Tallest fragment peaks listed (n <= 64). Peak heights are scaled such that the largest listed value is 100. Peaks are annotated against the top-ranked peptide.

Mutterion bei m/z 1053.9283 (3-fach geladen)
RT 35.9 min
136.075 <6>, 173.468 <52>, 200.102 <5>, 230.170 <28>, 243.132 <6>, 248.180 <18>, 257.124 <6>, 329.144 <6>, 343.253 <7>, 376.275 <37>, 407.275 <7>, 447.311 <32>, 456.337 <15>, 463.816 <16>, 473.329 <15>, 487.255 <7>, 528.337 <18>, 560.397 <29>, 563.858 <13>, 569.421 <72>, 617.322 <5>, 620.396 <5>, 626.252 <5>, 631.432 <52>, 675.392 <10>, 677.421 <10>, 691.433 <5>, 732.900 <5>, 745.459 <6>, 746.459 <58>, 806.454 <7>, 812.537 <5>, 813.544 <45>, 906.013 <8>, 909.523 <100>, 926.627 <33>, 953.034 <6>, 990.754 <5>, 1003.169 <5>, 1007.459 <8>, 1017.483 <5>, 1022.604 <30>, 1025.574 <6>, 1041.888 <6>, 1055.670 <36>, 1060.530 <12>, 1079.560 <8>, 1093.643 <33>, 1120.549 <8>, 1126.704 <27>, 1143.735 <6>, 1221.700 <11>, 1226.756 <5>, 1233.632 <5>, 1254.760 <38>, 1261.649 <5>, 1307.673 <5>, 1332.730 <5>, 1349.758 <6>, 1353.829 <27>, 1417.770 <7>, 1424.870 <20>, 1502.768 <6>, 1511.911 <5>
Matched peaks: 909.52 -> y6; 569.42 -> b3; 746.46 -> y5; 631.43 -> y4; 813.54 -> b5; 1254.76 -> b9; 376.28 -> y1; 1055.67 -> b7; 1093.64 -> y8; 926.63 -> b6; 447.31 -> y2; 1022.60 -> y7; 560.40 -> y3; 230.17 -> cleaved tag; 1126.70 -> b8; 1353.83 -> b10; 1424.87 -> b11; 456.34 -> b2; 1221.70 -> y9; 343.25 -> b1; 487.26 -> internal PFLE; 1349.76 -> y10; 243.13 -> internal LE; 329.14 -> internal EAQ; 136.08 -> imm(Y); 257.12 -> internal QQ; 1511.91 -> b12; 200.10 -> internal AQ; 1332.73 -> y10-NH3
Leading candidate: [+229.1629]-LLLPFLEAQVASGNQQQAIYN[+0.9840]ALAK[+229.1629] (99%)
PTMs: a TMT 6/10/11-plex tag on the N-terminus, deamidation on N21 and a TMT 6/10/11-plex tag on K25 | Elemental formula: C139[13C]8H237N33[15N]2O41 | Calculated mass: 3158.7745 Da | Mass error: -3.6 ppm | Share of listed intensity explained: 71% | Cleavages seen: 21 of 24 | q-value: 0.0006 | From protein: Clathrin heavy chain (CTHT_0072960, G0SHQ1) | Residues: 865-889 | Species: Chaetomium thermophilum

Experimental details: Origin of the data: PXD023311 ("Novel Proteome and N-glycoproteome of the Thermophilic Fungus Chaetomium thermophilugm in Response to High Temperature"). Sample from Thermochaetoides thermophila. Sample conditions: strain: CGMCC 3.17990; material: mycelium; medium: CCM medium; time: 3 days growth; temperature: 30, 50 and 55 °C mixed in one TMT set; fraction: 1. Digestion: trypsin. Measured on Q Exactive Plus (HCD).